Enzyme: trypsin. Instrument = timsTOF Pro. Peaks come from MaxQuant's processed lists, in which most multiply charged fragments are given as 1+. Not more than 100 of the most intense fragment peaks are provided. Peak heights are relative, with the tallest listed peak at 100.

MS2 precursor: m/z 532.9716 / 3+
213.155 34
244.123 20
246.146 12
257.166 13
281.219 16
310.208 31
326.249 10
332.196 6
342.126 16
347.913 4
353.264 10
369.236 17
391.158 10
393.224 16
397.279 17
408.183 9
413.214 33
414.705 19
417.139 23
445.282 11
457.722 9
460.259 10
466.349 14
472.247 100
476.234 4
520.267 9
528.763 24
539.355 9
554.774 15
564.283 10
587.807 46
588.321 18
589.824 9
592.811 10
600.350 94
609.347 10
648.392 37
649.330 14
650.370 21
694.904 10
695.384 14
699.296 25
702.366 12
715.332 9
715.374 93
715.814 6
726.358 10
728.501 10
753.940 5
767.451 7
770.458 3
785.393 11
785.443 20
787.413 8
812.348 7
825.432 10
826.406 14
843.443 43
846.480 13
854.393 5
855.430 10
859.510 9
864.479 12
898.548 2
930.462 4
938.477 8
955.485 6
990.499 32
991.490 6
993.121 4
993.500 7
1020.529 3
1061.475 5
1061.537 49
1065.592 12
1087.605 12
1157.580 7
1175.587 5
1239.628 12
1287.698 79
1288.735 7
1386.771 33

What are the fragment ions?
472.25 is y4, 600.35 is y5 +K, 715.37 is y6 +D, 843.44 is y7 +Q, 990.50 is y8 +F, 1061.54 is y9 +A, 587.81 is y10^2+ +L, 1287.70 is y11 +L, 1386.77 is y12 +V, 310.21 is b3 +PLV, 825.43 is y7-18, 826.41 is y7-17, 413.21 is y7-18^2+, 1157.58 is y10-17, 332.20 is int LAF, 391.16 is int FQD, 397.28 is int VLLA, 445.28 is int LLAF

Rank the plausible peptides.
1. PLVLLAFQDKPEAR: 0.99

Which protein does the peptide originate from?
Serine (or cysteine) peptidase inhibitor, clade A (alpha-1 antiproteinase, antitrypsin), member 16 (Serpina16, D3Z660), residues 77 to 90.

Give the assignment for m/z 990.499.
m/z 990.499 corresponds to y8, i.e. the last 8 residues (FQDKPEAR), charge 1+.

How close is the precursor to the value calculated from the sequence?
The error is -6.6 ppm, given a calculated m/z of 532.9751.

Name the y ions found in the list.
y4, y5, y6, y7, y8, y9, y10, y11 and y12.